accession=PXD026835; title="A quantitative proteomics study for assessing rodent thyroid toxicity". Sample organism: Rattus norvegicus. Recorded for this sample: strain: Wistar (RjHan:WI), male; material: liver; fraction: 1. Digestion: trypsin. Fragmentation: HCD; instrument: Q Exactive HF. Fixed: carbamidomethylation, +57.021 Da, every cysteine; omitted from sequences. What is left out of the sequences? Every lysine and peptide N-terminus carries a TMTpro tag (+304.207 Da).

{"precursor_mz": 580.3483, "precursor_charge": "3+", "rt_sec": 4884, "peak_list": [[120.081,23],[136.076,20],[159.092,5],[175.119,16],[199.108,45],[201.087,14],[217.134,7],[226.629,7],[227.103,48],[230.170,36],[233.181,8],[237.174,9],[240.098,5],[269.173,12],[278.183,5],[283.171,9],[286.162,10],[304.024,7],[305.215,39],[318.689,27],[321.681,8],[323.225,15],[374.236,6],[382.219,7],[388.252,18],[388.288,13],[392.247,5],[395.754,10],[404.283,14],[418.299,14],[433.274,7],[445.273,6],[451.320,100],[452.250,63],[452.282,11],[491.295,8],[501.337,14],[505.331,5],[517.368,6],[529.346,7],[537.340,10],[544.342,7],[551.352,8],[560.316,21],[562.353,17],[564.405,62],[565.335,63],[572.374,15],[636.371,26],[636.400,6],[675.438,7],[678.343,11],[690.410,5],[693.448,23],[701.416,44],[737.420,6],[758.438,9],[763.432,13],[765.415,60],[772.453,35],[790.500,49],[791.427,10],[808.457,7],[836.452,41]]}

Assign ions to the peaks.
199.108 (PE-CO internal); 201.087 (AE internal); 227.103 (PE internal); 305.215 (intact tag); 395.754 (y4 2+); 451.320 (y1); 452.250 (b1); 501.337 (b2-CH4SO); 537.340 (a2); 564.405 (y2); 565.335 (b2); 572.374 (b3-CH4SO); 636.371 (b3); 675.438 (y3-H2O); 693.448 (y3); 701.416 (b4-CH4SO); 737.420 (a4); 765.415 (b4); 772.453 (b5-CH4SO); 790.500 (y4); 808.457 (a5); 836.452 (b5)

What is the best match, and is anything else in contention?
M[+15.9949]IAEAIPELK (prob. 0.99)

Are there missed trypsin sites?
Count: 0.